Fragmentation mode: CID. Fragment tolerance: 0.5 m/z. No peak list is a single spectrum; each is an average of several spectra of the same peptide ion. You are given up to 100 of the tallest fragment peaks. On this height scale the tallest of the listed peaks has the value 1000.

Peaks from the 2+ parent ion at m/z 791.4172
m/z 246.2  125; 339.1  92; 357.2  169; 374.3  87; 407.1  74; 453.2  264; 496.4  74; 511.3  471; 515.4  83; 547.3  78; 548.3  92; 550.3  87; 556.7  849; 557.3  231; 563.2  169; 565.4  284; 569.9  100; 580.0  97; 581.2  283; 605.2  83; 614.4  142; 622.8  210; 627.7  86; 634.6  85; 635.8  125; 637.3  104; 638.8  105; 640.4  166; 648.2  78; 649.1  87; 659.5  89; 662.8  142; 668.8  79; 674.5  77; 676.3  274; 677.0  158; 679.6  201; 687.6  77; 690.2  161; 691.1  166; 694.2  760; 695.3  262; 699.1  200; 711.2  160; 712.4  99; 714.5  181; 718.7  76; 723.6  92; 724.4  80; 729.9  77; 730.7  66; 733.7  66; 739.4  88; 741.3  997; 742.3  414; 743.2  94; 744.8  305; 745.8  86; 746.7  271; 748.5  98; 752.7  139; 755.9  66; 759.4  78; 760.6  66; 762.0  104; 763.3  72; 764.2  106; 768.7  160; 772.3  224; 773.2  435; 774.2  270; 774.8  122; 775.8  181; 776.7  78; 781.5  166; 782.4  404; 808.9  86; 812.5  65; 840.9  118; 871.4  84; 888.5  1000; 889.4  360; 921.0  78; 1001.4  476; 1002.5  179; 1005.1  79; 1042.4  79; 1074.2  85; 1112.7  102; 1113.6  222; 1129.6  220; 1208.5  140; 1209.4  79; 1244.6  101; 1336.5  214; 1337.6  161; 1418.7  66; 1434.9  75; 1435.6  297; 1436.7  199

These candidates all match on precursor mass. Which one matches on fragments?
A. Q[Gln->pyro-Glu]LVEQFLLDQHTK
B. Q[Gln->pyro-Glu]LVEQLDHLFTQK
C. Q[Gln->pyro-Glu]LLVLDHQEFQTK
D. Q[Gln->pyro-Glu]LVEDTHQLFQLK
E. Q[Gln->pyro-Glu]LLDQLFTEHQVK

E

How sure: 0.99
Matched peaks: y2 (246.2); y3-NH3 (357.2); y3 (374.3); b4 (453.2); y4 (511.3); b5-H2O (563.2); y9 2+ (565.4); b5 (581.2); y10 2+ (622.8); y5 (640.4); b11 2+ (668.8); b6-H2O (676.3); b6 (694.2); b6 isotope (695.3); y6 (741.3); y6 isotope (742.3); parent-H2O 2+ (782.4); y7 (888.5); y7 isotope (889.4); y8 (1001.4); y8 isotope (1002.5); y9 (1129.6); b10 (1208.5); b10 isotope (1209.4); y10 (1244.6); b11 (1336.5); b11 isotope (1337.6); b12-NH3 (1418.7); b12 (1435.6); b12 isotope (1436.7)